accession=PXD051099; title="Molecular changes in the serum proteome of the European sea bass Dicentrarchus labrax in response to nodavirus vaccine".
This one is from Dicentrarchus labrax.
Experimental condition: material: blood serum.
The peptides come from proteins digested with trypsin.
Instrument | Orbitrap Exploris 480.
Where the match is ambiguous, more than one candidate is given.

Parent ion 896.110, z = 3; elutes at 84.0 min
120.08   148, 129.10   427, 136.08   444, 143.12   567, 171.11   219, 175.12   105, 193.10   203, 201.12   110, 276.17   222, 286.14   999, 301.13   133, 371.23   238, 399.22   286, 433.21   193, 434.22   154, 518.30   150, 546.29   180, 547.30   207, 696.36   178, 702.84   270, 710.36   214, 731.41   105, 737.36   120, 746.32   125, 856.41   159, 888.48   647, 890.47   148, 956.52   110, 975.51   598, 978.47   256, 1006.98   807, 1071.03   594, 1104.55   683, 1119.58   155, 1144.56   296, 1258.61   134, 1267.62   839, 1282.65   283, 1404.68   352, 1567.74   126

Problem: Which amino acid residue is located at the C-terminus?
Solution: Residue: arginine (R).

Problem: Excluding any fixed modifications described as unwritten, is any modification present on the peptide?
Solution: None to report.

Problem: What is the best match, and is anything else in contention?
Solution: GIDLFKGPQYYHYESPMILAMGR
Conf.: confident, 99%
Also possible: none found

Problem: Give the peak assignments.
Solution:
mz,ion
175.12,y1
434.22,y4
547.30,y5
888.48,y8
975.51,y9
1104.55,y10
1267.62,y11
1404.68,y12
702.84,y12^2+
1567.74,y13
978.47,y16^2+
1006.98,y17^2+
1071.03,y18^2+
1144.56,y19^2+
1258.61,y21^2+
171.11,b2
286.14,b3
399.22,b4
546.29,b5
731.41,b7
956.52,b9
1119.58,b10
1282.65,b11
710.36,b12^2+
856.41,b14^2+
143.12,a2
371.23,a4
518.30,a5
276.17,FK internal
301.13,YH internal
120.08,F immonium
136.08,Y immonium

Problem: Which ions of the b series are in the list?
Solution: b2, b3, b4, b5, b7, b9, b10, b11, b12 and b14.